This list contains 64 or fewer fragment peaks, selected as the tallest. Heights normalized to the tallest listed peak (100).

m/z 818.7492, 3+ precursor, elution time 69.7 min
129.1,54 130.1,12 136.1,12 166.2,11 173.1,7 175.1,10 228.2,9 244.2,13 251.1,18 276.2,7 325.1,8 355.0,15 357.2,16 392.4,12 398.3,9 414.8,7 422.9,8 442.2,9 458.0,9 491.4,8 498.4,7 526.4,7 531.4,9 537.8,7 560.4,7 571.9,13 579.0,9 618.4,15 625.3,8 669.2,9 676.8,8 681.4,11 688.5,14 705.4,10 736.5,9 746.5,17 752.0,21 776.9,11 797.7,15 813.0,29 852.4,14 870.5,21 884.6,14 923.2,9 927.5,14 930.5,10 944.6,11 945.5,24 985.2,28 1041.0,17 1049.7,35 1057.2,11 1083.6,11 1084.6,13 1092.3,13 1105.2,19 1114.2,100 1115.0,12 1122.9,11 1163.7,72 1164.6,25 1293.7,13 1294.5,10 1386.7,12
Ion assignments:
y1 175.1
y5 560.4
y7 746.5
y10 2+ 526.4
y17 2+ 927.5
y18 2+ 985.2
y19 2+ 1049.7
y20 2+ 1114.2
y21 2+ 1163.7
b2 228.2
b3 357.2
y20-H2O 2+ 1105.2
prec-H2O 3+ 813.0
Peptide: KVEEDDALSRFIAFSGEGQSLR (prob. 99%)
Mods: none | Molecular formula: C106H168N30O37 | Calculated mass: 2453.2187 Da | Intensity explained: 36% | Bond coverage: 9 of 21 | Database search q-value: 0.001 | Taxon: Xenopus laevis | Observed mass: 2453.226 Da

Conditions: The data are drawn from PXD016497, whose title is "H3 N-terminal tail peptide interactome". Organism: Xenopus laevis. Recorded for this sample: material: egg extract; extract: biotinylated H3.3 N-terminal tail peptide pull-down, streptavidin beads. The sample was digested using trypsin. Peptides were fragmented with HCD and the spectra were recorded on Orbitrap Fusion. Fragments were measured at unit resolution, so match them within 0.5 m/z.